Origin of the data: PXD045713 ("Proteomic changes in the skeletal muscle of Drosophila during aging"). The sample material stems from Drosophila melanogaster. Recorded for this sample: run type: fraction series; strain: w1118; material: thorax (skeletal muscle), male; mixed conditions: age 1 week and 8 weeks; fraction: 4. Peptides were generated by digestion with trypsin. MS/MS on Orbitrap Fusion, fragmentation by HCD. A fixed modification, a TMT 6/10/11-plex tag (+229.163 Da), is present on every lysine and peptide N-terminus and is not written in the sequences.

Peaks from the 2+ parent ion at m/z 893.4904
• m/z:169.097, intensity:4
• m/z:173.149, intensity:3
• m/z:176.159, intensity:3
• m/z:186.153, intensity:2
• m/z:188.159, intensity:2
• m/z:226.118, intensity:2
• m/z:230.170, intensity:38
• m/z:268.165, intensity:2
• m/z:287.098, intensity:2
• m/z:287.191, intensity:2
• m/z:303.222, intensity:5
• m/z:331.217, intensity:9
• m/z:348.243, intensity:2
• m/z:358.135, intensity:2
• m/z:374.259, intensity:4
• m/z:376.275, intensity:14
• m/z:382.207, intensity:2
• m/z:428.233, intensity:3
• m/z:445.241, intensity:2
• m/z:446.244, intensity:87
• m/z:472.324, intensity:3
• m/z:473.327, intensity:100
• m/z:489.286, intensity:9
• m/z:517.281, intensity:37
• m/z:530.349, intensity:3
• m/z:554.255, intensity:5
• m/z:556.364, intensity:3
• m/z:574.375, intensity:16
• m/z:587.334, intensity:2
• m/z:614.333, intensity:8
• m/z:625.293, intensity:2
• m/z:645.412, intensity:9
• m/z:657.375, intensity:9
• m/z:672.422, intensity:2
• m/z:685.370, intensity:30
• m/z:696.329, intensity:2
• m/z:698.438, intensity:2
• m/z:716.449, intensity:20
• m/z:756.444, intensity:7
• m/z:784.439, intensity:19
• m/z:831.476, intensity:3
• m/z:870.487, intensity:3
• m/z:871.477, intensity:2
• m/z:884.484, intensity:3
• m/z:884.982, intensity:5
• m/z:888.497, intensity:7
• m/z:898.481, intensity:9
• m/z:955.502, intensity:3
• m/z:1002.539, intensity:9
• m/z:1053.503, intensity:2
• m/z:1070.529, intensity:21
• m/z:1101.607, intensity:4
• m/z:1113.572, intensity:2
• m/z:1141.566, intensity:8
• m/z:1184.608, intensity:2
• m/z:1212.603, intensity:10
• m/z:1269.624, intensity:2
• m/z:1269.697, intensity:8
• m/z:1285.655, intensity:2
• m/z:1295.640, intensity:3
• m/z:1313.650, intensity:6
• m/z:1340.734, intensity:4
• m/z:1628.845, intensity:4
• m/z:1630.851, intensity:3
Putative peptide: TDAPAVNGDAATPK (high)
Mods: only the fixed ones; Chemical formula: C71[13C]8H130N18[15N]2O26; Monoisotopic mass: 1784.9674 Da; Bonds covered: 13 of 13; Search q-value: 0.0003; Order not fixed by the main ion series: none
Identified fragments:
• m/z:169.097, intensity:4, id:internal-AP
• m/z:173.149, intensity:3, id:?
• m/z:176.159, intensity:3, id:?
• m/z:186.153, intensity:2, id:?
• m/z:188.159, intensity:2, id:?
• m/z:226.118, intensity:2, id:?
• m/z:230.170, intensity:38, id:cleaved tag
• m/z:268.165, intensity:2, id:internal-PAV
• m/z:287.098, intensity:2, id:internal-NGD
• m/z:287.191, intensity:2, id:?
• m/z:303.222, intensity:5, id:a1+
• m/z:331.217, intensity:9, id:b1+
• m/z:348.243, intensity:2, id:?
• m/z:358.135, intensity:2, id:internal-NGDA
• m/z:374.259, intensity:4, id:?
• m/z:376.275, intensity:14, id:y1+
• m/z:382.207, intensity:2, id:internal-PAVN
• m/z:428.233, intensity:3, id:b2-H2O+
• m/z:445.241, intensity:2, id:?
• m/z:446.244, intensity:87, id:b2+
• m/z:472.324, intensity:3, id:?
• m/z:473.327, intensity:100, id:y2+
• m/z:489.286, intensity:9, id:a3+
• m/z:517.281, intensity:37, id:b3+
• m/z:530.349, intensity:3, id:?
• m/z:554.255, intensity:5, id:internal-PAVNGD
• m/z:556.364, intensity:3, id:y3-H2O+
• m/z:574.375, intensity:16, id:y3+
• m/z:587.334, intensity:2, id:?
• m/z:614.333, intensity:8, id:b4+
• m/z:625.293, intensity:2, id:?
• m/z:645.412, intensity:9, id:y4+
• m/z:657.375, intensity:9, id:a5+
• m/z:672.422, intensity:2, id:?
• m/z:685.370, intensity:30, id:b5+
• m/z:696.329, intensity:2, id:?
• m/z:698.438, intensity:2, id:y5-H2O+
• m/z:716.449, intensity:20, id:y5+
• m/z:756.444, intensity:7, id:a6+
• m/z:784.439, intensity:19, id:b6+
• m/z:831.476, intensity:3, id:y6+
• m/z:870.487, intensity:3, id:y7-H2O+
• m/z:871.477, intensity:2, id:y7-NH3+
• m/z:884.484, intensity:3, id:prec-H2O++
• m/z:884.982, intensity:5, id:prec-NH3++
• m/z:888.497, intensity:7, id:y7+
• m/z:898.481, intensity:9, id:b7+
• m/z:955.502, intensity:3, id:b8+
• m/z:1002.539, intensity:9, id:y8+
• m/z:1053.503, intensity:2, id:b9-NH3+
• m/z:1070.529, intensity:21, id:b9+
• m/z:1101.607, intensity:4, id:y9+
• m/z:1113.572, intensity:2, id:a10+
• m/z:1141.566, intensity:8, id:b10+
• m/z:1184.608, intensity:2, id:a11+
• m/z:1212.603, intensity:10, id:b11+
• m/z:1269.624, intensity:2, id:?
• m/z:1269.697, intensity:8, id:y11+
• m/z:1285.655, intensity:2, id:a12+
• m/z:1295.640, intensity:3, id:b12-H2O+
• m/z:1313.650, intensity:6, id:b12+
• m/z:1340.734, intensity:4, id:y12+
• m/z:1628.845, intensity:4, id:?
• m/z:1630.851, intensity:3, id:?